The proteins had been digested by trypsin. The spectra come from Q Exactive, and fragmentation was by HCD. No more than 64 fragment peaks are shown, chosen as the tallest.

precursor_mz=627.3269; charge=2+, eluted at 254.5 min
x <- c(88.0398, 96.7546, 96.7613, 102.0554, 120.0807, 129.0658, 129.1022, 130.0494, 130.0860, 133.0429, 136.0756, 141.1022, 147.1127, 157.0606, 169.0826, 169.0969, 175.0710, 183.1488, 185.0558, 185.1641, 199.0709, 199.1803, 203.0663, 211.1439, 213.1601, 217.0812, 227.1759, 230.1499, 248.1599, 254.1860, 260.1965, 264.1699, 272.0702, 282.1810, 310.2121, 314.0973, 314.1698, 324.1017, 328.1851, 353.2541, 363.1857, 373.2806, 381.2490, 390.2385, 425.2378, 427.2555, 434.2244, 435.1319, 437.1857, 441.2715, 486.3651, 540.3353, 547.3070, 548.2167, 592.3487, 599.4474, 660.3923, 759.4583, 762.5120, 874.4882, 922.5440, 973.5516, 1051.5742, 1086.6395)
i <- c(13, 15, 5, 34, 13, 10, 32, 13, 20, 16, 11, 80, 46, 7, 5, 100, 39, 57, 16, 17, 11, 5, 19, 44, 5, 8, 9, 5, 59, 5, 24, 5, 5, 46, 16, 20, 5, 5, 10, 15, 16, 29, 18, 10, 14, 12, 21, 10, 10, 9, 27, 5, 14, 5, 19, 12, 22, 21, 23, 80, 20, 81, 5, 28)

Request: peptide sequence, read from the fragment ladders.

Charge 2+ and m/z 627.3269 put the neutral mass of the precursor at 1252.639 Da.

In the y series, reading runs from the C-terminus and begins at water plus a proton (19.018):
y1 147.1127: +128.0949 = K
y2 260.1965: +113.0838 = L/I
y3 373.2806: +113.0841 = L/I
y4 486.3651: +113.0845 = L/I
y5 599.4474: +113.0823 = L/I
y6 762.5120: +163.0646 = Y
y7 922.5440: +160.0320 = C(+57.02)
From the last y ion to the intact peptide (MH+): 331.10 = a gap, left open

From these steps alone: {331.10}C[Carbamidomethyl]YLLLLK. Mass does not tell L from I, so L stands for either.

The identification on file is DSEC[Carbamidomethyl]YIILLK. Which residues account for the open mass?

331.10 Da is DSE, whose residues add up to 331.102.
The peptide's calculated mass is 1252.637 Da.

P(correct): 99%
Annotated peaks: 88.04: a1, 102.06: immonium E, 129.10: y1-H2O, 130.09: y1-NH3, 133.04: immonium C(cam), 136.08: immonium Y, 147.11: y1, 175.07: a2, 185.06: b2-H2O, 203.07: b2, 260.20: y2, 314.10: b3-H2O, 373.28: y3, 390.24: internal YII, 437.19: internal C[Carbamidomethyl]YI, 486.37: y4, 599.45: y5, 762.51: y6, 922.54: y7
Probably mixed in: APIVDVLIADTK (2+), giving 169.10: b2, 248.16: y2, 282.18: b3, 363.19: y3, 381.25: b4, 434.22: y4, 547.31: y5, 660.39: y6, 759.46: y7, 874.49: y8, 973.55: y9, 1086.64: y10